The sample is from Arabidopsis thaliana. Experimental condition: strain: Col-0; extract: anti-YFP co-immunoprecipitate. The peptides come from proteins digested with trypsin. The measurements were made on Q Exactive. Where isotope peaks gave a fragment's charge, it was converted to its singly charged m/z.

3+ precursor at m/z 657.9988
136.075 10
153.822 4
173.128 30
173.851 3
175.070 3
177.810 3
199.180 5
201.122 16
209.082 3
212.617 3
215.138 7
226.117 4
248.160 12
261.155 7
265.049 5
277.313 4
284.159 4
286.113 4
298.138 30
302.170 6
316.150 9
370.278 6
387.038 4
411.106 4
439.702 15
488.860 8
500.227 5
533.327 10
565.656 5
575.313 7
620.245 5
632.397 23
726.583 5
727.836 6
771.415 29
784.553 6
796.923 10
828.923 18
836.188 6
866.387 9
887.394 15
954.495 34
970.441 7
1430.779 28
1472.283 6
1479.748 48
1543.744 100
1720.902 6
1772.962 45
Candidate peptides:
#1 DSIISNQM[+15.9949]IHELSVQNK, fairly high
Bond coverage: 5 of 16; Source protein: Protein TIC 214 (TIC214, P56785); Neutral mass: 1970.975 Da
Fragment ions:
* 1543.744 = y13
* 1479.748 = y13-CH4SO
* 954.495 = y8
* 298.138 = b3-H2O
* 828.923 = y14(2+)
* 887.394 = b8-H2O
* 796.923 = y14-CH4SO(2+)
* 316.150 = b3
* 575.313 = y5
* 261.155 = y2
* 175.070 = a2